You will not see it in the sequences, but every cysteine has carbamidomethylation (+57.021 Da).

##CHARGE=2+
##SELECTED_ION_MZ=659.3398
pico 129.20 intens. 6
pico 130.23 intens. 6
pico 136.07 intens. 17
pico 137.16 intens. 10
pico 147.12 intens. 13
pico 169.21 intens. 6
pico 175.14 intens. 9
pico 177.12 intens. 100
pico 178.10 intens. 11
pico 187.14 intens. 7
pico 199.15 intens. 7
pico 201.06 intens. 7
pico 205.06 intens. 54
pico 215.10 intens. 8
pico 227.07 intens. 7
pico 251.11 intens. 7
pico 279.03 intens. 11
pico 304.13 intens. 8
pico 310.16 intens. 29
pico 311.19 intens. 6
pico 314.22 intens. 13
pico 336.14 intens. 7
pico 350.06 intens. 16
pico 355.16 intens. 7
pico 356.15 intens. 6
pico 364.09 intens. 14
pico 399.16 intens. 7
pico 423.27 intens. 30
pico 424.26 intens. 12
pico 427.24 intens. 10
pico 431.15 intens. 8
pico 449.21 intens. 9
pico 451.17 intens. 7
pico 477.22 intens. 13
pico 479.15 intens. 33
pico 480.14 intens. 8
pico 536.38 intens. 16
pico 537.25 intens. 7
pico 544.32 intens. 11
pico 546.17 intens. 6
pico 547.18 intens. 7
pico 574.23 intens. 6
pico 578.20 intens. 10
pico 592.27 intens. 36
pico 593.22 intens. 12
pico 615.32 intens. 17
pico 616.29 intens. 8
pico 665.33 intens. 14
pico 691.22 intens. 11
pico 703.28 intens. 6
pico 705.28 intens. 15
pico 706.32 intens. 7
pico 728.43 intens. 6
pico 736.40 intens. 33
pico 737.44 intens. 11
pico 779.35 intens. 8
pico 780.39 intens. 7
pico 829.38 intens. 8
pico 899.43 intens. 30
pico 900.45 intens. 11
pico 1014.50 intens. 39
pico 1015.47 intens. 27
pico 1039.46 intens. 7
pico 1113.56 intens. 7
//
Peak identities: y1-H2O (129.20), immonium Y (136.07), y1 (147.12), a2 (177.12), b2-H2O (187.14), b2 (205.06), b3 (304.13), y2 (310.16), y3 (423.27), y4 (536.38), y4 13C (537.25), y5 (665.33), y6 (736.40), y6 13C (737.44), y7 (899.43), y7 13C (900.45), y8 (1014.50), y8 13C (1015.47), y9 (1113.56)
Interpretation: GFVDYAEILYK (prob. 99%)
Calculated mass: 1316.6653 Da; Matched intensity: 50%; Bond coverage: 9 of 10; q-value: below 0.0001; Neutral mass: 1316.665 Da

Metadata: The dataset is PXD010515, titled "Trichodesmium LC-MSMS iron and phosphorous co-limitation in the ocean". The sample analysed here came from Trichodesmium erythraeum IMS101. Recorded for this sample: strain: IMS101. Proteolytic enzyme: trypsin. The instrument was Orbitrap Fusion. Expect fragment mass errors of up to 0.5 m/z.